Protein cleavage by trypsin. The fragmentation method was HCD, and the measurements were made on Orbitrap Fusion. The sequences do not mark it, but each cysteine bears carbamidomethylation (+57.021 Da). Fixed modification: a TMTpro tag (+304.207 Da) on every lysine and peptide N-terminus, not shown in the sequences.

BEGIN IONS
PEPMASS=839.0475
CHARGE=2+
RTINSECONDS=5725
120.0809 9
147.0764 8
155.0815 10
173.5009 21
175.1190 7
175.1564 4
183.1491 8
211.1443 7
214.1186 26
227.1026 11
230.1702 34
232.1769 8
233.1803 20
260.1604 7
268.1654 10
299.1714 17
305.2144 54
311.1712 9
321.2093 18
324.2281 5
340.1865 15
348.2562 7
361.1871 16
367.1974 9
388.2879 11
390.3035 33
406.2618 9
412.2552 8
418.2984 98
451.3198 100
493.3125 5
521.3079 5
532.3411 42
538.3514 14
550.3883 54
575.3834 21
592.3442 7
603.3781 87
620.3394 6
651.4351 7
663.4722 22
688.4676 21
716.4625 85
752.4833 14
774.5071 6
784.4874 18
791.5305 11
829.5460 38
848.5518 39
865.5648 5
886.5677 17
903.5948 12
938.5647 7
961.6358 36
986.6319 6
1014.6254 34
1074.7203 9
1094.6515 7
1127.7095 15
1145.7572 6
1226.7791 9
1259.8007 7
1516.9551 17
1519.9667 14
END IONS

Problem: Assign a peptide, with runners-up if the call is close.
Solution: {"LNAILGQIVK": 0.99}

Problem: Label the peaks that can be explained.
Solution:
451.3198 → y1+
550.3883 → y2+
663.4722 → y3+
791.5305 → y4+
848.5518 → y5+
961.6358 → y6+
1074.7203 → y7+
1145.7572 → y8+
1259.8007 → y9+
418.2984 → b1+
532.3411 → b2+
603.3781 → b3+
716.4625 → b4+
829.5460 → b5+
886.5677 → b6+
1014.6254 → b7+
1127.7095 → b8+
1226.7791 → b9+
774.5071 → y4-NH3+
390.3035 → a1+
575.3834 → a3+
688.4676 → a4+
986.6319 → a7+
299.1714 → int NAI
412.2552 → int NAIL
305.2144 → intact tag

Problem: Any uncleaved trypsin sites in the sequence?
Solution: Count: 0.

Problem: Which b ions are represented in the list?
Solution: b1, b2, b3, b4, b5, b6, b7, b8 and b9.